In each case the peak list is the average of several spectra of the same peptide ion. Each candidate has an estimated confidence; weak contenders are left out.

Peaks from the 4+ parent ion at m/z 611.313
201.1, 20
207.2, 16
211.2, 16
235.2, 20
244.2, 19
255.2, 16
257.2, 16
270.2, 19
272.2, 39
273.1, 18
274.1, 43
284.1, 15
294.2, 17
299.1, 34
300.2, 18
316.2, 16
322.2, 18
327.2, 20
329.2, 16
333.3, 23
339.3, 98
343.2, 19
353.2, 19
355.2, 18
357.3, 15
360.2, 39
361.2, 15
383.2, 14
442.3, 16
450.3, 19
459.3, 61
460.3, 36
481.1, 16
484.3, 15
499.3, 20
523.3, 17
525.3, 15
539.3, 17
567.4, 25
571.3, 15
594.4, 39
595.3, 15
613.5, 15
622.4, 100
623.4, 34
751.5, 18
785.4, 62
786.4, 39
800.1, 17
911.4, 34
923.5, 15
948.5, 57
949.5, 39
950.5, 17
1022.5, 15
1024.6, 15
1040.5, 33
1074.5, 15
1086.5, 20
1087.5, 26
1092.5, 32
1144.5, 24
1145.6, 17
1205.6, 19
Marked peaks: y3 +NAR = 360.2, y4 +V = 459.3, y5 +Y = 622.4, y6 +Y = 785.4, y7 +Y = 948.5, y9 +PV = 1144.5, b2 +AE = 201.1, b3 +Q = 329.2, b10 = 1086.5, y4-NH3 = 442.3, y3-NH3 or b6^2 = 343.2, b16^2 or b8-NH3 = 911.4, y5 13C = 623.4, y6 13C = 786.4, y7 13C = 949.5, y9 13C = 1145.6
Possible sequences: {"AEQQLDKDSAIVPVYYYVNAR": "strong"}
Modifications: none
Chemical formula: C110H168N28O35
Source protein: Periplasmic oligopeptide-binding protein OppA (oppA, P23843)
Taxon: Escherichia coli
Order not fixed by the main ion series: A1-E2, Q4-A10, I11-V12, P13-V14, N19-R21

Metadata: Taxonomy: Escherichia coli. Which fragmentation method? HCD. Low-resolution MS/MS; allow 0.5 m/z on fragment masses.